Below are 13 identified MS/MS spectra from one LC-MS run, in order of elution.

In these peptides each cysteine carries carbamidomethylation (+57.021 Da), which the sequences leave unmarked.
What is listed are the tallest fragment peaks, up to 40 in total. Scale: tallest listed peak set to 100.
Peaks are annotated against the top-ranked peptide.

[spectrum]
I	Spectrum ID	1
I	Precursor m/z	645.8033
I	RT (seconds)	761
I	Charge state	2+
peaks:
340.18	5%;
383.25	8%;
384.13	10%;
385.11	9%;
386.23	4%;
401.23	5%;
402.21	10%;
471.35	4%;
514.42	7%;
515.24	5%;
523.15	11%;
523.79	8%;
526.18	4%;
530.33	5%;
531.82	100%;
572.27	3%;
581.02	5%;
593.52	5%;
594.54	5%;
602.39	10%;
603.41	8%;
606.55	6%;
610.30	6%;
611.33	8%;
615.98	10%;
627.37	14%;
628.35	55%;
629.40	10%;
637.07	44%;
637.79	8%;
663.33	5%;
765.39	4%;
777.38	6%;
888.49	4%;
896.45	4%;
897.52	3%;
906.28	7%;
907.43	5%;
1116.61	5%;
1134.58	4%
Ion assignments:
  526.18 y4
  663.33 y5
  777.38 y6
  906.28 y7
  531.82 y8^2+
  514.42 b4
  628.35 b5
  765.39 b6
  896.45 b7
  1116.61 b9
  888.49 y7-H2O
  610.30 b5-H2O
  611.33 b5-NH3
  637.07 precursor-H2O^2+
  637.79 precursor-NH3^2+
  629.40 b5 M+1
  907.43 y7 M+1
Suggested sequence: IDRENHMYGR (very high)
Modified residues: none
Monoisotopic mass: 1289.5935 Da
Mass error: -1.1 ppm
Bonds covered: 7 of 9
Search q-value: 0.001
Protein: Conserved virulence factor B (cvfB, Q99U93)
Precursor neutral mass: 1289.592 Da

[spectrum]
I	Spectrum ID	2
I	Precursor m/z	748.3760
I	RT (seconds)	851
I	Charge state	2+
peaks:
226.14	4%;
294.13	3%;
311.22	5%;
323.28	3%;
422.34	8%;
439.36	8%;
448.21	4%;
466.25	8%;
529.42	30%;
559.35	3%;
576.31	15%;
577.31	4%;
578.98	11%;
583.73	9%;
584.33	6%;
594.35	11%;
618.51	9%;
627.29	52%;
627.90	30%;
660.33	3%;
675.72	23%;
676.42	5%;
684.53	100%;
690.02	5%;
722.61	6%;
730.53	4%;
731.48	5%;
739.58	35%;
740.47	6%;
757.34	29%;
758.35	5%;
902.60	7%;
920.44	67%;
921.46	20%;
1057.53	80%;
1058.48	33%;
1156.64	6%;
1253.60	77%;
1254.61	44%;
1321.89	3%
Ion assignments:
  466.25 y3
  594.35 y4
  757.34 y5
  920.44 y6
  1057.53 y7
  529.42 y7^2+
  1156.64 y8
  578.98 y8^2+
  1253.60 y9
  627.29 y9^2+
  684.53 y10^2+
  439.36 b4
  902.60 b7
  448.21 y3-H2O
  226.14 b2-NH3
  323.28 b3-NH3
  422.34 b4-NH3
  559.35 b5-NH3
  576.31 b5 or y4-H2O
  739.58 precursor-H2O^2+
  758.35 y5 M+1
  921.46 y6 M+1
  1058.48 y7 M+1
  1254.61 y9 M+1
Suggested sequence: KNPVHYYQYQR (very high)
Modified residues: none
Monoisotopic mass: 1494.7368 Da
Mass error: +0.4 ppm
Bonds covered: 8 of 10
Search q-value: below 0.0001
Protein: Peptide methionine sulfoxide reductase MsrA 2 (msrA2, P65445)
Precursor neutral mass: 1494.737 Da

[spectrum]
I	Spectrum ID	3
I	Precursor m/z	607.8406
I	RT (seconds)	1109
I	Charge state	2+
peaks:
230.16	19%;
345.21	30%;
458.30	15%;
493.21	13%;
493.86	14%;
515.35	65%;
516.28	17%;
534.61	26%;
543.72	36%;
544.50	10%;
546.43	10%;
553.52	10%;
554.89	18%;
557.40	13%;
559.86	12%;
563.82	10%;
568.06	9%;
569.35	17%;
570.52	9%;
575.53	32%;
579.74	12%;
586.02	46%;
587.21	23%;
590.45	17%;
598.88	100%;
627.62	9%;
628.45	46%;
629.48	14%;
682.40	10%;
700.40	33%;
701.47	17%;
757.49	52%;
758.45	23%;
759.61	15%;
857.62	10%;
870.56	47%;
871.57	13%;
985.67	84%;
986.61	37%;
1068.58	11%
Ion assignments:
  515.35 y4
  628.45 y5
  757.49 y6
  870.56 y7
  985.67 y8
  557.40 y9^2+
  230.16 b2
  345.21 b3
  458.30 b4
  700.40 b6
  1068.58 b9
  569.35 b5-H2O
  682.40 b6-H2O
  598.88 precursor-H2O^2+
  516.28 y4 M+1
  629.48 y5 M+1
  701.47 b6 M+1
  758.45 y6 M+1
  871.57 y7 M+1
  986.61 y8 M+1
Suggested sequence: TKDIEIPRDK (very high)
Modified residues: none
Monoisotopic mass: 1213.6667 Da
Mass error: -0.0 ppm
Bonds covered: 7 of 9
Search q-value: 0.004
Protein: Ribosome maturation factor RimP (rimP, A6QGG5)
Precursor neutral mass: 1213.667 Da

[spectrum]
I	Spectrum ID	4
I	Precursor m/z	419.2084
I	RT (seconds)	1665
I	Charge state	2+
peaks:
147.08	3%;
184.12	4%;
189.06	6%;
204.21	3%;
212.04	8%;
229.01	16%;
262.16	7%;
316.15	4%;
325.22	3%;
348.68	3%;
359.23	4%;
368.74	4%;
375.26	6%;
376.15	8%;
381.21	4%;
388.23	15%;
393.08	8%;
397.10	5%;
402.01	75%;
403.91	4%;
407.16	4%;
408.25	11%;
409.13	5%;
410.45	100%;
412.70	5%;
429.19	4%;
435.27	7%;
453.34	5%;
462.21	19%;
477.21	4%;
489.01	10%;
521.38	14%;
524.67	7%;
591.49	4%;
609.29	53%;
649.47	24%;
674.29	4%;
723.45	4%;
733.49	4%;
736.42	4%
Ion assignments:
  147.08 y1
  262.16 y2
  375.26 y3
  462.21 y4
  609.29 y5
  723.45 y6
  229.01 b2
  376.15 b3
  212.04 b2-NH3
  359.23 b3-NH3
  674.29 b6-NH3
  410.45 precursor-H2O^2+
Suggested sequence: NNFSLDK (very high)
Modified residues: none
Monoisotopic mass: 836.4028 Da
Mass error: -0.7 ppm
Bonds covered: 6 of 6
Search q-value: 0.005
Protein: Peptidyl-tRNA hydrolase (pth, A6QEF5)
Precursor neutral mass: 836.402 Da

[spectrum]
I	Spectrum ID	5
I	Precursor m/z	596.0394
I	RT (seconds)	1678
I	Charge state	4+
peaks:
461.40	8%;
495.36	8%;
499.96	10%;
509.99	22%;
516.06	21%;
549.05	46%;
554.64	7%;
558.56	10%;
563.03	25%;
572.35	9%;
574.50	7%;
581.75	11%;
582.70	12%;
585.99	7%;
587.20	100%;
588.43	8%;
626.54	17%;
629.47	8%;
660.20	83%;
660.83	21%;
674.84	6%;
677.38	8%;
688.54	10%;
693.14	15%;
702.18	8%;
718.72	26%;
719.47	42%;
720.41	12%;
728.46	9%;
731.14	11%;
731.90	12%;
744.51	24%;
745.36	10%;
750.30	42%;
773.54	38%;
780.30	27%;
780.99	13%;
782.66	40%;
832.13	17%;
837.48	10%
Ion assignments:
  461.40 y4
  719.47 y6
  688.54 b12^2+
  731.90 b13^2+
  782.66 b14^2+
  832.13 b15^2+
  674.84 b18^3+
  572.35 y5-H2O
  773.54 b14-H2O^2+
  720.41 y6 M+1
Suggested sequence: TNKDESVEKNTESTVEETNVK (high)
Modified residues: none
Monoisotopic mass: 2380.1242 Da
Mass error: +1.8 ppm
Bonds covered: 6 of 20
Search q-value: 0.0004
Protein: Protein GrpE (grpE, A6QHC4)
Precursor neutral mass: 2380.128 Da

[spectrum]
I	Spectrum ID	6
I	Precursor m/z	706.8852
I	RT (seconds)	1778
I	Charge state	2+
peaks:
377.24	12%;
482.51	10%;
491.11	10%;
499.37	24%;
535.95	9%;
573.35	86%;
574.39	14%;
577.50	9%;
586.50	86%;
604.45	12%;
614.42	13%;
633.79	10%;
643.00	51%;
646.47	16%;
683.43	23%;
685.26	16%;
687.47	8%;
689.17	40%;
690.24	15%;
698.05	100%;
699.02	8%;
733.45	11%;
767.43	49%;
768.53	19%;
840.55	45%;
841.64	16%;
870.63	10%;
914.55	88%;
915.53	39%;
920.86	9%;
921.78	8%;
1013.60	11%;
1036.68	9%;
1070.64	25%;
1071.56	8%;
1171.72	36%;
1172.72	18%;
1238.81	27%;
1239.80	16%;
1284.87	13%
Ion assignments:
  377.24 y3
  573.35 y5
  767.43 y7
  914.55 y8
  1013.60 y9
  1070.64 y10
  535.95 y10^2+
  1171.72 y11
  586.50 y11^2+
  1284.87 y12
  643.00 y12^2+
  499.37 b5
  646.47 b6
  840.55 b8
  1036.68 b10
  1238.81 b12
  577.50 y11-H2O^2+
  482.51 b5-NH3
  698.05 precursor-H2O^2+
  574.39 y5 M+1
  768.53 y7 M+1
  841.64 b8 M+1
  915.53 y8 M+1
  1071.56 y10 M+1
  1172.72 y11 M+1
  1239.80 b12 M+1
Suggested sequence: KLTGVFGHPVSDR (very high)
Modified residues: none
Monoisotopic mass: 1411.7572 Da
Mass error: -1.0 ppm
Bonds covered: 9 of 12
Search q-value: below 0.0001
Precursor neutral mass: 1411.756 Da

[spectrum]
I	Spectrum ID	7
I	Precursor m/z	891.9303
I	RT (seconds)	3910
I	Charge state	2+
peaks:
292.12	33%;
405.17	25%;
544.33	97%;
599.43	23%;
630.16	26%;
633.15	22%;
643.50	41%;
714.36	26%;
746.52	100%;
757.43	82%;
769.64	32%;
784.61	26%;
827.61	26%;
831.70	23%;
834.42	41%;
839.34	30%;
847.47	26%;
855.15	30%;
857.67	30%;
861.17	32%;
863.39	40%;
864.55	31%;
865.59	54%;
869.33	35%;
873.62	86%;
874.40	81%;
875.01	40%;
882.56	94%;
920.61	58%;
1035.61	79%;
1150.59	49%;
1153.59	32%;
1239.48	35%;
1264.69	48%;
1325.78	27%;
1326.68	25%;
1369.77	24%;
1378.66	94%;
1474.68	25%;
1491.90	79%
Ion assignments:
  544.33 y4
  643.50 y5
  757.43 y6
  920.61 y7
  1035.61 y8
  1150.59 y9
  1264.69 y10
  1378.66 y11
  1491.90 y12
  746.52 y12^2+
  292.12 b2
  405.17 b3
  863.39 b7
  1239.48 b10
  1474.68 y12-NH3
  633.15 y10^2+ or b5
Suggested sequence: YQLNNDDYNVQQLR (high)
Modified residues: none
Monoisotopic mass: 1781.8333 Da
Mass error: +7.2 ppm
Bonds covered: 9 of 13
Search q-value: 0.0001
Protein: Uncharacterized lipoprotein SAV2485 (SAV2485, Q99RE8)
Precursor neutral mass: 1781.846 Da

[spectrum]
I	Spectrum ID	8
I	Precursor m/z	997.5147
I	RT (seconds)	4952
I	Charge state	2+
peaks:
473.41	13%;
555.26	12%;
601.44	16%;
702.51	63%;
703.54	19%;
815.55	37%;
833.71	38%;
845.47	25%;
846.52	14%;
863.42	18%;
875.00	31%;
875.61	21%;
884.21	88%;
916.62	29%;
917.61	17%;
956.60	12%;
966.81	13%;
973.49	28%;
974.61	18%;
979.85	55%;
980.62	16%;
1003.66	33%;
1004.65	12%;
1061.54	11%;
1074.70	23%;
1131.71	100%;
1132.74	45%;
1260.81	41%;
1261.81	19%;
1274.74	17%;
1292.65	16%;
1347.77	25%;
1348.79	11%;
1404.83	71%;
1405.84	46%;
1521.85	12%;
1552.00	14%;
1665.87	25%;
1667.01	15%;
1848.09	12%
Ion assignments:
  473.41 y4
  601.44 y5
  702.51 y6
  815.55 y7
  916.62 y8
  1003.66 y9
  1074.70 y10
  1131.71 y11
  1260.81 y12
  1347.77 y13
  1404.83 y14
  1552.00 y15
  1665.87 y17
  833.71 y17^2+
  884.21 y18^2+
  863.42 b9
  1292.65 b14
  1521.85 b16
  1848.09 b19
  845.47 b9-H2O
  973.49 b11-H2O
  1061.54 b12-NH3
  1274.74 b14-H2O
  703.54 y6 M+1
  917.61 y8 M+1
  974.61 b11-H2O M+1
  1004.65 y9 M+1
  1132.74 y11 M+1
  1261.81 y12 M+1
  1348.79 y13 M+1
  1405.84 y14 M+1
  1667.01 y17 M+1
Suggested sequence: NLTGGFGSEGASTLTQQVVK (very high)
Modified residues: none
Monoisotopic mass: 1993.0116 Da
Mass error: +1.6 ppm
Bonds covered: 15 of 19
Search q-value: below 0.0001
Protein: Penicillin binding protein 2 (pbpB, A0A0H3KCS5)
Precursor neutral mass: 1993.015 Da

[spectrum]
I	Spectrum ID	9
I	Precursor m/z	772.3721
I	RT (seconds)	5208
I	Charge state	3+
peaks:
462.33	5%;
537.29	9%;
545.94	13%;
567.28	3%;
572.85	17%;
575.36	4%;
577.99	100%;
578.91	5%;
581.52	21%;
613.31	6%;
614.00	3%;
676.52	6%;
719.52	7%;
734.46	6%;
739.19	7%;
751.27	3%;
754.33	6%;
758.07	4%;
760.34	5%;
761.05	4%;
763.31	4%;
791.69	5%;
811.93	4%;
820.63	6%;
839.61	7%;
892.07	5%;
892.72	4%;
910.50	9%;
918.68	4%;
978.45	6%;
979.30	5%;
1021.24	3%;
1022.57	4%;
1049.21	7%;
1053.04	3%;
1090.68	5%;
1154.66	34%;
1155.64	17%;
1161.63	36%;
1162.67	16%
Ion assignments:
  462.33 y3
  575.36 y4
  676.52 y5
  839.61 y6
  910.50 y7
  1154.66 y9
  577.99 y9^2+
  791.69 y14^2+
  734.46 b8
  1090.68 b12
  545.94 b12^2+
  1161.63 b13
  581.52 b13^2+
  820.63 b17^2+
  1155.64 y9 M+1
  1162.67 b13 M+1
Suggested sequence: ANSGHPGLPMGAAPM[Oxidation]AYTLWTR (high)
Modified residues: oxidation on M15
Monoisotopic mass: 2314.0987 Da
Mass error: -1.8 ppm
Bonds covered: 8 of 21
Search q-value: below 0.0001
Protein: Transketolase (tkt, P66962)
Precursor neutral mass: 2314.094 Da

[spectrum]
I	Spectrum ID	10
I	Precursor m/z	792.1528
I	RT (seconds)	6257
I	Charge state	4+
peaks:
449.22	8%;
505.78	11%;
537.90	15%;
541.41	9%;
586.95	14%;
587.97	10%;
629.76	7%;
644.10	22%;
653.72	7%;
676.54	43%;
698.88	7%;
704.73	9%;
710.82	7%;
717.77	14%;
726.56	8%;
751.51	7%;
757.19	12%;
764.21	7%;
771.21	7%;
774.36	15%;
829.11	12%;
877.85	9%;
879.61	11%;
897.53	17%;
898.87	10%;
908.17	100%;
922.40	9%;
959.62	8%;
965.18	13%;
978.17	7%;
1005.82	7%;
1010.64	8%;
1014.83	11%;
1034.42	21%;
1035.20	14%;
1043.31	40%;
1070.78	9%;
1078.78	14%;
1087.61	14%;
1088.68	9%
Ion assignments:
  829.11 y16^2+
  879.61 y17^2+
  586.95 y17^3+
  908.17 y18^2+
  1014.83 y20^2+
  1043.31 y21^2+
  1078.78 y22^2+
  757.19 y23^3+
  449.22 b4
  897.53 b8
  1010.64 b9
  505.78 b9^2+
  541.41 b10^2+
  676.54 b13^2+
  726.56 b21^3+
  764.21 b22^3+
Suggested sequence: THIPDSFVIAGNVGTPEGVRELENAGADATK (high)
Modified residues: none
Monoisotopic mass: 3164.5738 Da
Mass error: +2.6 ppm
Bonds covered: 10 of 30
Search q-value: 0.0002
Protein: GMP reductase (guaC, A6QGN9)
Precursor neutral mass: 3164.582 Da

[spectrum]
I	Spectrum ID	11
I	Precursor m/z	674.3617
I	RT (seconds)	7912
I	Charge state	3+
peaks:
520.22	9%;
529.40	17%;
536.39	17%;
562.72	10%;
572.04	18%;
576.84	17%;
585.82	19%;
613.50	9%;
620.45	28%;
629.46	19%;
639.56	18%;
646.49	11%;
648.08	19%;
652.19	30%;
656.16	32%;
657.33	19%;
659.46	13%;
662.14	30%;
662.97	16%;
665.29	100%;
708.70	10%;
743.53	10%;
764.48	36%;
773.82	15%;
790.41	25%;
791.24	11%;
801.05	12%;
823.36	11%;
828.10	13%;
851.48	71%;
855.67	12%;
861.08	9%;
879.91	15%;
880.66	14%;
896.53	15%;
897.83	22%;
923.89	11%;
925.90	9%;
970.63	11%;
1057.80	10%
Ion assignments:
  536.39 y4
  665.29 y5
  764.48 y6
  851.48 y7
  613.50 b5
  855.67 b7
  970.63 b8
  1057.80 b9
  529.40 b9^2+
  585.82 b10^2+
  629.46 b11^2+
  743.53 b13^2+
  801.05 b14^2+
Suggested sequence: FPIRVELDSLSVEDFVR (very high)
Modified residues: none
Monoisotopic mass: 2020.0629 Da
Mass error: +0.2 ppm
Bonds covered: 9 of 16
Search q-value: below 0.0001
Protein: ATP-dependent protease ATPase subunit HslU (hslU, A6QGF4)
Precursor neutral mass: 2020.063 Da

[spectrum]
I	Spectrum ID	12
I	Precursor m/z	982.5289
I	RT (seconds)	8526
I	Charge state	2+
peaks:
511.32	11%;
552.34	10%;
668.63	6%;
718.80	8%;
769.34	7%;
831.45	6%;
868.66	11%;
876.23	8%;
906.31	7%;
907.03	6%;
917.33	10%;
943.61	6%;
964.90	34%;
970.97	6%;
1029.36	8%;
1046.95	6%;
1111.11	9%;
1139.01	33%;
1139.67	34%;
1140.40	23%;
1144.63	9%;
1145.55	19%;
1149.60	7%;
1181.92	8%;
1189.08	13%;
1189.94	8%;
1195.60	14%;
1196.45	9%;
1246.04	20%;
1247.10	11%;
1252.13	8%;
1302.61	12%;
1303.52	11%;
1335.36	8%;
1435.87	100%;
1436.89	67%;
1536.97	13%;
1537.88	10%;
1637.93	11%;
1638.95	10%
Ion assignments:
  552.34 y4
  1139.01 y9
  1435.87 y12
  718.80 y12^2+
  1536.97 y13
  769.34 y13^2+
  1637.93 y14
  876.23 y15^2+
  511.32 b5-H2O
  1436.89 y12 M+1
  1537.88 y13 M+1
  1638.95 y14 M+1
Suggested sequence: VNITTPSIENLMVYLEK (high)
Modified residues: none
Monoisotopic mass: 1963.0336 Da
Mass error: +4.9 ppm
Bonds covered: 6 of 16
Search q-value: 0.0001
Protein: ABC transporter, ATP-binding protein (NWMN_1869, A0A0H3K9I7)
Precursor neutral mass: 1963.043 Da

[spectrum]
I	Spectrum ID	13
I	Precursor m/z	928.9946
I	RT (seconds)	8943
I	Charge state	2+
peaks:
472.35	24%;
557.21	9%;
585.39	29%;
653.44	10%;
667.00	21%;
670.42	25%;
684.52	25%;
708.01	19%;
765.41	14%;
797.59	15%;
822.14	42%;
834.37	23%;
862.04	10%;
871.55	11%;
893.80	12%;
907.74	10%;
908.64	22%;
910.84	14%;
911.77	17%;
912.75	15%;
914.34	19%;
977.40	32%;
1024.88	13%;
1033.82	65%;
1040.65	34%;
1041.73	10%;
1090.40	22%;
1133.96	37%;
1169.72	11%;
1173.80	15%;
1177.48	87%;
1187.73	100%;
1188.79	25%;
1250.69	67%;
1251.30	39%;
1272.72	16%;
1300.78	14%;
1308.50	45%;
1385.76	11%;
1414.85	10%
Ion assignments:
  472.35 y4
  585.39 y5
  684.52 y6
  797.59 y7
  1040.65 y9
  1187.73 y10
  1300.78 y11
  1414.85 y12
  708.01 y12^2+
  765.41 y13^2+
  822.14 y14^2+
  871.55 y15^2+
  557.21 b5
  670.42 b6
  1173.80 b10
  1272.72 b11
  1385.76 b12
  908.64 y8-NH3
  1169.72 y10-H2O
  653.44 b6-NH3
  1041.73 y9 M+1
  1188.79 y10 M+1
Suggested sequence: DVLDNIFDQLVLSTHK (very high)
Modified residues: none
Monoisotopic mass: 1855.9680 Da
Mass error: +3.6 ppm
Bonds covered: 11 of 15
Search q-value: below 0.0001
Protein: Aerobactin biosynthesis IucA/IucC family protein (NWMN_2082, A0A0H3K9S8)
Precursor neutral mass: 1855.975 Da

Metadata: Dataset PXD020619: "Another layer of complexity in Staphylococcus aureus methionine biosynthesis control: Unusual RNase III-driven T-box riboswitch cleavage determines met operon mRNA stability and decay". Species of origin: Staphylococcus aureus subsp. aureus str. Newman. The sample: strain: Newman; material: cells; medium: chemically defined medium without methionine; treatment: methionine addition after methionine deprivation; dose: 10 mM methionine; time: 240 min after methionine addition; method: Orbitrap Elite, label-free. The peptides result from digestion with trypsin. Which fragmentation method? CID. Fragment masses are of low resolution, good to about 0.5 m/z.